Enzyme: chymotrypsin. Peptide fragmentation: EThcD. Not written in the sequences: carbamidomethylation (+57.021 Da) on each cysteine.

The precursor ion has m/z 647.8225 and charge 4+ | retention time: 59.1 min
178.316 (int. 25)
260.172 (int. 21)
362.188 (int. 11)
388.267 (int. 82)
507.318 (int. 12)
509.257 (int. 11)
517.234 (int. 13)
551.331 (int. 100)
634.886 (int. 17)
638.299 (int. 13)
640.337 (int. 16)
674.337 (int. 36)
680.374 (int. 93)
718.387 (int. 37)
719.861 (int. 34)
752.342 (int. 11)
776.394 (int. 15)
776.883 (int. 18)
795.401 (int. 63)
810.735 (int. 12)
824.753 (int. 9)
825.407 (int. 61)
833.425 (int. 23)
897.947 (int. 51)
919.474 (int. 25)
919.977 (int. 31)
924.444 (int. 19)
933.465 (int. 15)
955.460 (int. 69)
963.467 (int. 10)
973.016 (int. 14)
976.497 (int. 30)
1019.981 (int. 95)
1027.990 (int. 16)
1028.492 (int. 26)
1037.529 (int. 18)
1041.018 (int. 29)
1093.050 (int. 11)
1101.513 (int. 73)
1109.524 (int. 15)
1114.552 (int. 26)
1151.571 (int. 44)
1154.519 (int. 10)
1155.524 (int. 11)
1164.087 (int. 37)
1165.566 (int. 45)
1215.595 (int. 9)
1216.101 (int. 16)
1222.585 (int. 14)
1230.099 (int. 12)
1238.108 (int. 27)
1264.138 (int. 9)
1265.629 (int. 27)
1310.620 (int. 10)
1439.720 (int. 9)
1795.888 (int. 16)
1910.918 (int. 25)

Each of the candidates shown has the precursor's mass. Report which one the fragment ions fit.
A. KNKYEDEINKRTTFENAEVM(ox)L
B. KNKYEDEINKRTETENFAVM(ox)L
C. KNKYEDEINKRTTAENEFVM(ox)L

C, sequence KNKYEDEINKRTTAENEFVM(ox)L. Matched b, y, c and z ions: 29 for A, 29 for B and 35 for C.

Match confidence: 99%
Ions assigned:
ion	m/z
c2	260.17
z3	362.19
c3	388.27
z4	509.26
c4	551.33
z5	638.30
c10++	640.34
c5	680.37
c11++	718.39
z12++	719.86
z6	752.34
c19+++	776.39
z13++	776.88
c6	795.40
c20+++	825.41
z14++	833.43
z15++	897.95
c15++	919.47
c15++ 13C	919.98
c7	924.44
z16++	955.46
y16++	963.47
c16++	976.50
z17++	1019.98
y17++	1027.99
y17++ 13C	1028.49
c8	1037.53
c17++	1041.02
z18++	1101.51
y18++	1109.52
c18++	1114.55
c9	1151.57
z10	1154.52
z10+H	1155.52
c19++	1164.09
z19++	1165.57
z20++	1222.59
z11	1310.62
z12+H	1439.72
z15+H	1795.89
z16+H	1910.92